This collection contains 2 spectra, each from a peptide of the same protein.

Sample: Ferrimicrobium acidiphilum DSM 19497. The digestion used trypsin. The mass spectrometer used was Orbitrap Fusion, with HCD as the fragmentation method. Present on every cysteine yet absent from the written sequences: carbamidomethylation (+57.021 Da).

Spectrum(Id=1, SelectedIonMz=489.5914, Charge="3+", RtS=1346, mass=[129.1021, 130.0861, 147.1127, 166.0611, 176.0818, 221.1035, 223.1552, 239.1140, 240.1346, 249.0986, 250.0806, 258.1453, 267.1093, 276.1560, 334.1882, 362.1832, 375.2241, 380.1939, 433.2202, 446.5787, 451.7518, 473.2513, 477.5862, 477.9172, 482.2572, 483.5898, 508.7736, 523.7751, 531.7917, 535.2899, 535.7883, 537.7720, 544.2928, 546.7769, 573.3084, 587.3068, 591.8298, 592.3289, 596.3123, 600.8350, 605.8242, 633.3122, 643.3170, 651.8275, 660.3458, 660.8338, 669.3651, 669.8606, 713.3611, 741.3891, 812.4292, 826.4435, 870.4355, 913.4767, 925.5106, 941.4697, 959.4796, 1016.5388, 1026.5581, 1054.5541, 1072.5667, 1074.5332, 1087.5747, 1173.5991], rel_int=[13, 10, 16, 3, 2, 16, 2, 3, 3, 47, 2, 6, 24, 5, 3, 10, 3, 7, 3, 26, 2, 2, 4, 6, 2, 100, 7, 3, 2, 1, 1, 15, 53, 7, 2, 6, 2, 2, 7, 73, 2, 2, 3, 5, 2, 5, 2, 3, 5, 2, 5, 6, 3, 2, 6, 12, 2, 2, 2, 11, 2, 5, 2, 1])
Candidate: EHIANLREEVEK - very strong
Peak identities: [(129.10, "y1-H2O"), (130.09, "y1-NH3"), (147.11, "y1"), (239.11, "a2"), (249.10, "b2-H2O"), (258.15, "y2-H2O"), (267.11, "b2"), (276.16, "y2"), (362.18, "b3-H2O"), (375.22, "y3"), (380.19, "b3"), (433.22, "b4-H2O"), (446.58, "y11^3+"), (451.75, "y7^2+"), (473.25, "b8-H2O^2+"), (482.26, "b8^2+"), (483.59, "precursor-H2O^3+"), (508.77, "y8^2+"), (535.29, "y9-H2O^2+"), (535.79, "y9-H2O^2+ isotope"), (537.77, "b9-H2O^2+"), (544.29, "y9^2+"), (546.78, "b9^2+"), (587.31, "b10-H2O^2+"), (591.83, "y10-H2O^2+"), (592.33, "y10-H2O^2+ isotope"), (596.31, "b10^2+"), (600.84, "y10^2+"), (633.31, "y5"), (651.83, "b11-H2O^2+"), (660.35, "b6-H2O"), (660.83, "b11^2+"), (669.37, "y11^2+"), (669.86, "y11^2+ isotope"), (1016.54, "y8"), (1074.53, "b9-H2O"), (1087.57, "y9"), (1173.60, "b10-H2O")]

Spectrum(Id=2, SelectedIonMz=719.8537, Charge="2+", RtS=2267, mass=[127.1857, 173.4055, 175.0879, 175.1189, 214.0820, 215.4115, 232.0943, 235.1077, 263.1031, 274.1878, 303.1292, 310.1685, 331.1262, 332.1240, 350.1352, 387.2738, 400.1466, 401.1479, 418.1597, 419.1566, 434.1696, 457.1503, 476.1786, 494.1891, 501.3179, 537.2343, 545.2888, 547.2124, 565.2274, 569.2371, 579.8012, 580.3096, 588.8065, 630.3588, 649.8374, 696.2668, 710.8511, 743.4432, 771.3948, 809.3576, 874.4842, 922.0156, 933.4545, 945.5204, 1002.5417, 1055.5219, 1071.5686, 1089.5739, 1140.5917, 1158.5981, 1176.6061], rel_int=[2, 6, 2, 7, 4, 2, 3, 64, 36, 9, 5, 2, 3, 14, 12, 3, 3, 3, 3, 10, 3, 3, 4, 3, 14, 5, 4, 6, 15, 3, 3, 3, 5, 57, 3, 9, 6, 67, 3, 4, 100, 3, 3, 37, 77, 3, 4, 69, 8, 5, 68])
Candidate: DFSSGAMIENIVR - very strong
Peak identities: [(175.12, "y1"), (214.08, "int. SSG-H2O"), (232.09, "int. SSG"), (235.11, "a2"), (263.10, "b2"), (274.19, "y2"), (303.13, "int. SSGA"), (332.12, "b3-H2O"), (350.14, "b3"), (387.27, "y3"), (419.16, "b4-H2O"), (476.18, "b5-H2O"), (494.19, "b5"), (501.32, "y4"), (537.23, "a6"), (545.29, "y10^2+"), (547.21, "b6-H2O"), (565.23, "b6"), (579.80, "y11-H2O^2+"), (588.81, "y11^2+"), (630.36, "y5"), (696.27, "b7"), (710.85, "precursor-H2O^2+"), (743.44, "y6"), (809.36, "b8"), (874.48, "y7"), (945.52, "y8"), (1002.54, "y9"), (1071.57, "y10-H2O"), (1089.57, "y10"), (1158.60, "y11-H2O"), (1176.61, "y11")]

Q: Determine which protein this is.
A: AAA ATPase forming ring-shaped complexes (mpa, A0A0D8FXC0).

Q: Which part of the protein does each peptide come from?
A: EHIANLREEVEK (74-85), DFSSGAMIENIVR (485-497).

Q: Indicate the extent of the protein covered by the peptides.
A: 25 of 582 residues, which is 4%.